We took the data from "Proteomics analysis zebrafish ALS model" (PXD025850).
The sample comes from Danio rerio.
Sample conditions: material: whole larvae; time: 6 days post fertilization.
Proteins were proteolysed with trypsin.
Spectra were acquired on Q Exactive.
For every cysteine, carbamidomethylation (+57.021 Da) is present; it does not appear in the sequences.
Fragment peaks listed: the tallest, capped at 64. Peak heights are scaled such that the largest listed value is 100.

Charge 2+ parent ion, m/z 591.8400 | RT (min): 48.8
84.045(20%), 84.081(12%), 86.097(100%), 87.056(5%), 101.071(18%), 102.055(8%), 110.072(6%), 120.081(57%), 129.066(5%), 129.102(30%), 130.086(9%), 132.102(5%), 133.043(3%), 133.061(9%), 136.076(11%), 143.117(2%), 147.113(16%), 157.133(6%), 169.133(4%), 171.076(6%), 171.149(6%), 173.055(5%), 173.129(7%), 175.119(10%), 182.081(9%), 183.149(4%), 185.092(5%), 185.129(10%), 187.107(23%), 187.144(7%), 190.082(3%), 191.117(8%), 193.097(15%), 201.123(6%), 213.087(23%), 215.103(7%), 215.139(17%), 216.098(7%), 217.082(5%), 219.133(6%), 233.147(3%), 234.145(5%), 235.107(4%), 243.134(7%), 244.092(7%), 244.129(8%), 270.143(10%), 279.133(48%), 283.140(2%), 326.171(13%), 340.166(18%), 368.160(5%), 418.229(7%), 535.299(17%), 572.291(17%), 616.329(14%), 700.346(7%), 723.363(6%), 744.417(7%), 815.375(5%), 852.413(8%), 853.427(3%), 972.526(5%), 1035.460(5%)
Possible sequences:
* IPDIKPTPSSK, confident, 99%
Modifications: none; Monoisotopic mass: 1181.6656 Da; Matched intensity: 32%; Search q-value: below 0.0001; Protein: Myomesin-2 isoform X1 (myom2b, A0AC58H3X5); Position in protein: 1402-1412; Organism: Danio rerio; Neutral mass: 1181.665 Da
Fragment assignments: imm K-NH3 = 84.081, imm L/I = 86.097, y1-H2O+ = 129.102, y1-NH3+ = 130.086, y1+ = 147.113, a2+ = 183.149, y2+ = 234.145, b3+ = 326.171, y4+ = 418.229, y10++ = 535.299, y6+ = 616.329, y7+ = 744.417, y9+ = 972.526